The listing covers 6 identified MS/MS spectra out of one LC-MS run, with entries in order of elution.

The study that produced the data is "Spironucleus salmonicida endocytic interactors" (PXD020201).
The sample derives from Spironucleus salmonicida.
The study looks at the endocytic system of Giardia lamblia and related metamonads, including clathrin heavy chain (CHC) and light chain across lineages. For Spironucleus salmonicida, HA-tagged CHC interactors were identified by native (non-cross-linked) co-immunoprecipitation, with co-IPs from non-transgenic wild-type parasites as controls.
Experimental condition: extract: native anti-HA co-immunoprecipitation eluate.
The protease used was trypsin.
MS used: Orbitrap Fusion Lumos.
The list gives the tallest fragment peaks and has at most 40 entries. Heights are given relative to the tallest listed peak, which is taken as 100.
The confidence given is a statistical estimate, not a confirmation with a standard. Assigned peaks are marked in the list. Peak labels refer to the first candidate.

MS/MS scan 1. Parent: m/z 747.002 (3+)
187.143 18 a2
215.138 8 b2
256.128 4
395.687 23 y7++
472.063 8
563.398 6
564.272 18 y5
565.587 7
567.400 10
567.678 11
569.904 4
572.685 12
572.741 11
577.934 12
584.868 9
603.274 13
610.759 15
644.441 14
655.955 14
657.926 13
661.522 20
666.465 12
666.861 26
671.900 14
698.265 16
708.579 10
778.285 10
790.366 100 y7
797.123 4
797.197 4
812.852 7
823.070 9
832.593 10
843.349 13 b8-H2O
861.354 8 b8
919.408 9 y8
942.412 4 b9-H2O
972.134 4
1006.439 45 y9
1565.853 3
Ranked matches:
1) TISNQDDSVSSVSEPESTNSR | fairly high

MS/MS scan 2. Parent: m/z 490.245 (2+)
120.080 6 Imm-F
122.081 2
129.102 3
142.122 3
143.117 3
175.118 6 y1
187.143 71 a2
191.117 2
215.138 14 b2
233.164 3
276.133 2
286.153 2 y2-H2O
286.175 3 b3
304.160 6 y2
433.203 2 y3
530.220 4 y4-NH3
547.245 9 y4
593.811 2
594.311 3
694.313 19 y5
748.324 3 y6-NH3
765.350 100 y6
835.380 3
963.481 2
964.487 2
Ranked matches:
1) TIAFNEER | high

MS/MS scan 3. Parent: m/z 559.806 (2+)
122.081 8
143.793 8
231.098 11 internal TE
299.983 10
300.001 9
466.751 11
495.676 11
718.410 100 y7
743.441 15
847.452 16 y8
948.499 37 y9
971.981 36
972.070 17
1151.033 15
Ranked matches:
1) GLTESSINLGK | fairly high

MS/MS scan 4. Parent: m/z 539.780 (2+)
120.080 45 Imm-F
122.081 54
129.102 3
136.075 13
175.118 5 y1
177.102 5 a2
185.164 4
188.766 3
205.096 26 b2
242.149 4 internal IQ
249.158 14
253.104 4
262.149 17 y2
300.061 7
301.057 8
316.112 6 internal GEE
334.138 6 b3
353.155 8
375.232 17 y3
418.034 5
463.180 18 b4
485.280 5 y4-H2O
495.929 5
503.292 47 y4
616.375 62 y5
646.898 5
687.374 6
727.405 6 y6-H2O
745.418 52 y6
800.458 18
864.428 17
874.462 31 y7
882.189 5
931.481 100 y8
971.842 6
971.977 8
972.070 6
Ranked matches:
1) FGEEIQLSR | high

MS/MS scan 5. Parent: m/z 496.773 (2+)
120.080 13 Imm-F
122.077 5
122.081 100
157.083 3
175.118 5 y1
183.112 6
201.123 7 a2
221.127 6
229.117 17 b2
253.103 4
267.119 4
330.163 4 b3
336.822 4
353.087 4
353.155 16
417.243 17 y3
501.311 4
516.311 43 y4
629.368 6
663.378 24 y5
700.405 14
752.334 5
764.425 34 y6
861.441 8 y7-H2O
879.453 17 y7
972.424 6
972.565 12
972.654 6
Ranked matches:
1) LDTFVIER | high

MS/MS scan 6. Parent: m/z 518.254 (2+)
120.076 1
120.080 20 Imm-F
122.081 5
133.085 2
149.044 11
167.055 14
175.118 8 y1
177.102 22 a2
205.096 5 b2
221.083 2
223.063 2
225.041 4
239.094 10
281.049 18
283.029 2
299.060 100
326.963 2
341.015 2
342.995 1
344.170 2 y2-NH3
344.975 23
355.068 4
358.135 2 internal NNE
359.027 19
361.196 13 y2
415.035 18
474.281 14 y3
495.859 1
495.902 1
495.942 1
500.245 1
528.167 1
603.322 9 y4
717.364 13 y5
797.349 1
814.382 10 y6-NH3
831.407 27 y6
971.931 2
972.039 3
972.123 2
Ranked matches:
1) GFNNELWR | high